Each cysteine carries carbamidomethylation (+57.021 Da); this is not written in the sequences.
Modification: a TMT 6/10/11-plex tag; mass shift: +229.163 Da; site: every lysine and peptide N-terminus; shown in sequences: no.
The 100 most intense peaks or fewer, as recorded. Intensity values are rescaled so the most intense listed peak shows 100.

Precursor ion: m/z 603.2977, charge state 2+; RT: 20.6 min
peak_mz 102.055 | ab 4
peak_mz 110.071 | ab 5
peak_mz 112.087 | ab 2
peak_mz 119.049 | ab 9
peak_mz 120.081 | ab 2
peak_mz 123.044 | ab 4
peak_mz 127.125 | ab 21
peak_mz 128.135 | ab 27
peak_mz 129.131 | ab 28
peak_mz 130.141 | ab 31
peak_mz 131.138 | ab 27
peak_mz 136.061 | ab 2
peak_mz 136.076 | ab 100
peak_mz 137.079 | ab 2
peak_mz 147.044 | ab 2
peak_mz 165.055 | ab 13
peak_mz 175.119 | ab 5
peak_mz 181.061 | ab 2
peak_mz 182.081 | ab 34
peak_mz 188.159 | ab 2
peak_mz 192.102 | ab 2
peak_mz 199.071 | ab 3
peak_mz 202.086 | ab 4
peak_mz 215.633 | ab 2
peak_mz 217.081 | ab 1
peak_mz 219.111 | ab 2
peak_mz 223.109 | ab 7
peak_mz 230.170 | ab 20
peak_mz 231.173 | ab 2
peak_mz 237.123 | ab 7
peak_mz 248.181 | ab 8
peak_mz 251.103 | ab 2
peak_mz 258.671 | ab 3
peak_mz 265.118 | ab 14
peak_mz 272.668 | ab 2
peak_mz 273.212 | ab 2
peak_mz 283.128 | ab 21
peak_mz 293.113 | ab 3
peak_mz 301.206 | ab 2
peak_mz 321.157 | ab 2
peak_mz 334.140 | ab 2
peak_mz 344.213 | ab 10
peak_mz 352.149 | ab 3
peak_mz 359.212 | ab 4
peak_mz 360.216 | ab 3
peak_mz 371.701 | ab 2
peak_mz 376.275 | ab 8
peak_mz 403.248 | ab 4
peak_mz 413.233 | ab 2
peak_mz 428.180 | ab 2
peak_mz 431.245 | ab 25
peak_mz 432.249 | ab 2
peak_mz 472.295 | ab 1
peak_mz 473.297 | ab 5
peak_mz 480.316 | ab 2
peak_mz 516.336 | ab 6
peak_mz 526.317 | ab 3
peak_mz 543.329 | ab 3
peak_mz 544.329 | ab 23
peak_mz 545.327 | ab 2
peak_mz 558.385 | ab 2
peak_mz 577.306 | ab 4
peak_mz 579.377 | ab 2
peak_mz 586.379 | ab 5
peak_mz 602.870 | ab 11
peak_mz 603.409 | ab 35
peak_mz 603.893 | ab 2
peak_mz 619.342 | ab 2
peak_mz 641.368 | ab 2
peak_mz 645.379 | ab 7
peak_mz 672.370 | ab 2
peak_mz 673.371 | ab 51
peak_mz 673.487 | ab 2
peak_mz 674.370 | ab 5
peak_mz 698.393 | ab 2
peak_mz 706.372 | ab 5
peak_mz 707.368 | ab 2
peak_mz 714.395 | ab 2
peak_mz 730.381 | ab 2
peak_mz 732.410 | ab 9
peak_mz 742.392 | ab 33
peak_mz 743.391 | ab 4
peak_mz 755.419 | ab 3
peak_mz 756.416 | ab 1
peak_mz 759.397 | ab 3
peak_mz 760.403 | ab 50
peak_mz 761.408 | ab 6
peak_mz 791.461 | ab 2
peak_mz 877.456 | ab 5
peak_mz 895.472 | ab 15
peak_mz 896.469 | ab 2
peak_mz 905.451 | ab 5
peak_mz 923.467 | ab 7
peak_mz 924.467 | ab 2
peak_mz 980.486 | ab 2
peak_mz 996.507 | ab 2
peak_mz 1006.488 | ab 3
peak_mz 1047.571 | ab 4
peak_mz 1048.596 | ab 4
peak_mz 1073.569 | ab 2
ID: NSLESYTY
Conf.: very strong
Theoretical neutral mass: 1204.5815 Da
Matched intensity: 73%
Bonds covered: 7 of 7
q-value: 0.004
Termini: one end was not made by the enzyme
Residues whose order the peaks leave open: none
Peak identities: 102.055 [imm(E)], 127.125 [reporter ion], 128.135 [reporter ion], 129.131 [reporter ion], 130.141 [reporter ion], 131.138 [reporter ion], 136.076 [imm(Y)], 137.079 [imm(Y) 13C], 182.081 [y1], 199.071 [internal ES-H2O], 217.081 [internal ES], 223.109 [internal SY-CO], 230.170 [tag ion], 231.173 [tag ion 13C], 251.103 [internal SY], 265.118 [y2-H2O], 283.128 [y2], 334.140 [internal SYT-H2O], 344.213 [b1], 352.149 [internal SYT], 403.248 [a2], 413.233 [b2-H2O], 428.180 [y3-H2O], 431.245 [b2], 432.249 [b2 13C], 516.336 [a3], 526.317 [b3-H2O], 544.329 [b3], 645.379 [a4], 673.371 [b4], 674.370 [b4 13C], 732.410 [a5], 742.392 [b5-H2O], 743.391 [b5-H2O 13C], 760.403 [b5], 761.408 [b5 13C], 895.472 [a6], 896.469 [a6 13C], 905.451 [b6-H2O], 923.467 [b6], 924.467 [b6 13C]

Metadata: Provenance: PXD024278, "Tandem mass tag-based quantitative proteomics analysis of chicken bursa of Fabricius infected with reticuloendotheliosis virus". This sample is of Gallus gallus origin. Conditions of this sample: strain: specific-pathogen-free chicken; material: bursa of Fabricius; fraction: 5. Protease used: trypsin. Run on Q Exactive Plus, fragmented with HCD.